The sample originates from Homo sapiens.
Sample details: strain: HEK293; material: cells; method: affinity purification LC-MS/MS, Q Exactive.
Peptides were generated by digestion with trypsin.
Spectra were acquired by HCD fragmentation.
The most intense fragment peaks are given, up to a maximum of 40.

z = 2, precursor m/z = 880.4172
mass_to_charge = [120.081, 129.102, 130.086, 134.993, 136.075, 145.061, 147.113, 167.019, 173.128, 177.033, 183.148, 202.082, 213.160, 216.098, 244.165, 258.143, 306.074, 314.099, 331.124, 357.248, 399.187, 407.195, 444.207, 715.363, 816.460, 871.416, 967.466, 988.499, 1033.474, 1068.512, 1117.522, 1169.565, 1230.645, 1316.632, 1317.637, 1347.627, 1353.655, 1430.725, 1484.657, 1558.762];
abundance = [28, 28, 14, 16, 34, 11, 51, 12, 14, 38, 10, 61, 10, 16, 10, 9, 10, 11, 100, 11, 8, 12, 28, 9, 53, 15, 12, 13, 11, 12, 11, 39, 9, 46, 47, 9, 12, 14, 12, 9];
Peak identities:
m/z 147.113: y1 +K
m/z 407.195: y3 +ME
m/z 967.466: y7
m/z 1068.512: y8 +T
m/z 1169.565: y9 +T
m/z 1316.632: y10 +F
m/z 715.363: y11^2 +L
m/z 1558.762: y12 +E
m/z 202.082: b2 +SN
m/z 331.124: b3 +E
m/z 444.207: b4 +L
m/z 1353.655: b11
m/z 1484.657: b12 +M
m/z 129.102: y1-H2O
m/z 130.086: y1-NH3
m/z 258.143: y2-H2O
m/z 314.099: b3-NH3
m/z 871.416: precursor-H2O^2
m/z 120.081: imm. F
m/z 1317.637: y10 M+1
Proposed sequence: SNELFTTFRQEMEK (prob. 99%)
Theoretical neutral mass: 1758.8247 Da
Mass error: -2.7 ppm
Bond coverage: 9 of 13
Protein match: Gamma-taxilin (TXLNG, Q9NUQ3)
Protein positions: 371-384
Observed mass: 1758.820 Da
Residues the ladder does not order: S1-N2, F8-E11